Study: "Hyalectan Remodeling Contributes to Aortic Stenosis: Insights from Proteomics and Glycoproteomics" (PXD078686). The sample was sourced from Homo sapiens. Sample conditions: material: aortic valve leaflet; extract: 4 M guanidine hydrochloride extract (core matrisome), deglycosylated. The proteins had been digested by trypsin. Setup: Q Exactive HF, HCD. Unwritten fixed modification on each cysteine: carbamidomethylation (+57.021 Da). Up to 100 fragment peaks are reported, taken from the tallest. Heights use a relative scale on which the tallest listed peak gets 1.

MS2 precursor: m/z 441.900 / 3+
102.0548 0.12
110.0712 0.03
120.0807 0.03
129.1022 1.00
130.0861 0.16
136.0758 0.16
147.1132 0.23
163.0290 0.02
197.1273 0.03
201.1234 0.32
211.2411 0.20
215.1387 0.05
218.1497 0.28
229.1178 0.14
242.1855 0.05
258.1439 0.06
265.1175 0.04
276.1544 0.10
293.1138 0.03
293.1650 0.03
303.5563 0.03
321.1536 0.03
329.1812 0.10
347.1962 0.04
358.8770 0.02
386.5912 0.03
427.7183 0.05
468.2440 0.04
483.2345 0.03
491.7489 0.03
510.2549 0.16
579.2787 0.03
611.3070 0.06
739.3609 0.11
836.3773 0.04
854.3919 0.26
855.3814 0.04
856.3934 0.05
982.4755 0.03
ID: VELKN[Deamidated]GATYEAK
Reliability: near certain
Mods: deamidation on N5
Calculated monoisotopic mass: 1322.6718 Da
Explained intensity: 80%
Protein match: Serine protease HTRA1 (HTRA1, Q92743)
Position in protein: 230-241
Order not shown by the fragments: V1-E2, G6-A7
Peaks accounted for:
ion	m/z
y1	147.11
y2	218.15
y3	347.20
y4	510.25
y5	611.31
y7	739.36
y8	854.39
y9	982.48
y9²⁺	491.75
b2	229.12
b5²⁺	293.17
y1-H2O	129.10
y1-NH3	130.09
y3-H2O	329.18
y8-H2O	836.38
y9-NH3²⁺	483.23
a2	201.12
LK internal	242.19
TY internal	265.12
YE internal	293.11
immonium E	102.05
immonium Y	136.08